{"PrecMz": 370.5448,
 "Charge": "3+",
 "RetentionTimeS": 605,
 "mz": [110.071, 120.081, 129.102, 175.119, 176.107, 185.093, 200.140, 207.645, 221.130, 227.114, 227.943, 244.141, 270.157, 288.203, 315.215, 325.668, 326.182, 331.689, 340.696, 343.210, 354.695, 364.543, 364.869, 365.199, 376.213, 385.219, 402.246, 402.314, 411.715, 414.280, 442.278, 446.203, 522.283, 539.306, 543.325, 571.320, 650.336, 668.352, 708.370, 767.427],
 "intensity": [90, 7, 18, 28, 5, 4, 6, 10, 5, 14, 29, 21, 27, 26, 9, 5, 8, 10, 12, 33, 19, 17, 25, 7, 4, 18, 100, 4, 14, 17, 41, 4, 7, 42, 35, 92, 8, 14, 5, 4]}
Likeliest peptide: SRVVEHNIR, 99%
Monoisotopic mass: 1108.6101 Da | Intensity explained: 84% | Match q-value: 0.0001 | Protein match: 26S proteasome non-ATPase regulatory subunit 12 (Psmd12, Q9D8W5) | Measured neutral mass: 1108.613 Da
Peak assignments: {"110.071": "imm H", "175.119": "y1", "227.114": "b2-NH3", "244.141": "b2", "270.157": "y4++", "288.203": "y2", "315.215": "a3", "325.668": "y5-H2O++", "326.182": "b3-NH3", "343.210": "b3", "354.695": "b6++", "364.543": "p-H2O+++", "364.869": "p-NH3+++", "385.219": "y3-NH3", "402.246": "y3", "411.715": "b7++", "414.280": "a4", "442.278": "b4", "522.283": "y4-NH3", "539.306": "y4", "543.325": "a5", "571.320": "b5", "650.336": "y5-H2O", "668.352": "y5"}

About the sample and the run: Species listed for the study: Mus musculus and Heterocephalus glaber. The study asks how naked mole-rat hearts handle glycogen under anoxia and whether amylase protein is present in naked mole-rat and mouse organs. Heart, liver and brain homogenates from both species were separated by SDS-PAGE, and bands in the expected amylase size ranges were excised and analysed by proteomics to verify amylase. The sample: extract: in-gel tryptic digest. Proteins were subjected to digestion with trypsin. Tandem mass spectra were obtained on Orbitrap Exploris 480 by means of HCD fragmentation.